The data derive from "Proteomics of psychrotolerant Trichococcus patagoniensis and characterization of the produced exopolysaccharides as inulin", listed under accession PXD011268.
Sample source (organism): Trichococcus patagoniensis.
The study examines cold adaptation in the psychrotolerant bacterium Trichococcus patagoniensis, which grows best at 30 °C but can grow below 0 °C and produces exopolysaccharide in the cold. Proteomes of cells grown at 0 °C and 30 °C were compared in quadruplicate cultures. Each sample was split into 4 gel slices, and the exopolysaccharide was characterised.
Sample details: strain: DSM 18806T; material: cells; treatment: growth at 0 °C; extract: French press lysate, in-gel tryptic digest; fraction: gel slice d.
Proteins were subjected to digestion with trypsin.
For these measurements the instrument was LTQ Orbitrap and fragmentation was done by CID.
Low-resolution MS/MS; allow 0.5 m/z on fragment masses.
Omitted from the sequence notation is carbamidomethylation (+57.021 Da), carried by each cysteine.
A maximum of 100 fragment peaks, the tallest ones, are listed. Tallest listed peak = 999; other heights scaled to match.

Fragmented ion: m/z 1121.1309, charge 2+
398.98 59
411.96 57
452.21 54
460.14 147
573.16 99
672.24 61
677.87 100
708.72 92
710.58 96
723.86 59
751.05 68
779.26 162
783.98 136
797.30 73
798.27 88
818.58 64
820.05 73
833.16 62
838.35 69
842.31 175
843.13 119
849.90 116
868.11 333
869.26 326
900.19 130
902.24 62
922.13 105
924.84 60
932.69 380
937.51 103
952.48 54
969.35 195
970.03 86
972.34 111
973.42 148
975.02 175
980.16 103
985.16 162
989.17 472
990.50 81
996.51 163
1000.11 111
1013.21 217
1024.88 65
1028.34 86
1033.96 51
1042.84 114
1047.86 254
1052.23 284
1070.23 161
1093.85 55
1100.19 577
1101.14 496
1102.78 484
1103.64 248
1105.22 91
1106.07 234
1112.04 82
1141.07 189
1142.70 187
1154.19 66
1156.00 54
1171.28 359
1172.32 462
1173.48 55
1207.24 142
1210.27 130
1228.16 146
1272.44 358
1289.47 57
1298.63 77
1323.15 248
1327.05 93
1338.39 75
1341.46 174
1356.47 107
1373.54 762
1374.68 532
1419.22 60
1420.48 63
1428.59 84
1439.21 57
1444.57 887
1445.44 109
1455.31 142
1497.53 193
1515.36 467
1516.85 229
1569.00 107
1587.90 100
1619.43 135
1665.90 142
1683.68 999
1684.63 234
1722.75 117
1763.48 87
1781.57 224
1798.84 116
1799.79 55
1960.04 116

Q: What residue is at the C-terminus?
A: The residue is lysine (K).

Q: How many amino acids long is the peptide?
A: The peptide is 22 residues long.

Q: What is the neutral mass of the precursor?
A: Neutral mass = 2 × (m/z − 1.00728) = 2240.247 Da.

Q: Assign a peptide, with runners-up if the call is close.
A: ELVTDPAAATTASLNNVLTIVK, 99%

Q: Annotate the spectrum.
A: {"y4": 460.14, "y5": 573.16, "y6": 672.24, "y8": 900.19, "y9": 1013.21, "y10": 1100.19, "y11": 1171.28, "y12": 1272.44, "y13": 1373.54, "y14": 1444.57, "y17": 1683.68, "y17++": 842.31, "y18": 1798.84, "y20++": 1000.11, "b8": 797.30, "b9": 868.11, "b10": 969.35, "b11": 1070.23, "b13": 1228.16, "b14": 1341.46, "b15": 1455.31, "b18": 1781.57, "y13-NH3": 1356.47, "y15-H2O": 1497.53, "y17-H2O++": 833.16, "b8-H2O": 779.26, "b11-H2O": 1052.23, "b13-H2O": 1210.27, "p-H2O++": 1112.04, "y10 13C": 1101.14, "y13 13C": 1374.68, "y14 13C": 1445.44, "y17 13C": 1684.63, "y18 13C": 1799.79}

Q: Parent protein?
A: 2-iminobutanoate/2-iminopropanoate deaminase (C8U37_10514, A0A2T5IMY2), residues 41 to 62.